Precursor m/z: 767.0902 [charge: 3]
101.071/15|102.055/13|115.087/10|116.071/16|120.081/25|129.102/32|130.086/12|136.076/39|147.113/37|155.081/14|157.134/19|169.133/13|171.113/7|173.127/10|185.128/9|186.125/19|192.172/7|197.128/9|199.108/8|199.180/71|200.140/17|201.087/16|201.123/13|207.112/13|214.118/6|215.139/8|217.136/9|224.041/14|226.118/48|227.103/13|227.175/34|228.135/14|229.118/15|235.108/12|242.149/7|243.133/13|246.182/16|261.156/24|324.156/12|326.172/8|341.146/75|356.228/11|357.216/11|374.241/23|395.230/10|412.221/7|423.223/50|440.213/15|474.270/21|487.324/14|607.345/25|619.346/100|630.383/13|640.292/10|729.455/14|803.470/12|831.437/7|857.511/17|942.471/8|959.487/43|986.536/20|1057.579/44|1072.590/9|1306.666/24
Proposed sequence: LAPPEVPVPQDVAEQVE(me)IQVK
Posterior probability: 90%
PTMs: methylation on E17; Bond coverage: 10 of 20; Protein match: tRNA uridine 5-carboxymethylaminomethyl modification enzyme MnmG (mnmG, P25812); Position in protein: 526-546; Order not shown by the fragments: L1-A2, P3-V6, P7-V8, P9-E14
Fragment assignments:
| m/z | ion |
|---|---|
| 101.071 | imm Q |
| 102.055 | imm E |
| 129.102 | y1-H2O |
| 130.086 | y1-NH3 |
| 147.113 | y1 |
| 157.134 | a2 |
| 185.128 | b2 |
| 246.182 | y2 |
| 324.156 | internal PPE |
| 326.172 | internal PEV |
| 341.146 | internal PQD |
| 356.228 | y6-H2O 2+ |
| 357.216 | y3-NH3 |
| 374.241 | y3 |
| 423.223 | internal PPEV |
| 440.213 | internal VPQD |
| 487.324 | y4 |
| 607.345 | b6 |
| 619.346 | internal PPEVPV |
| 630.383 | y5 |
| 640.292 | internal PQDVAE |
| 729.455 | y6 |
| 803.470 | b8 |
| 857.511 | y7 |

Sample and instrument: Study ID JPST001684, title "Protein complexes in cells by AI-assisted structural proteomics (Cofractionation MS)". Derived from Bacillus subtilis subsp. subtilis str. 168. Recorded for this sample: strain: 168. The digestion used trypsin. Instrument | Q Exactive.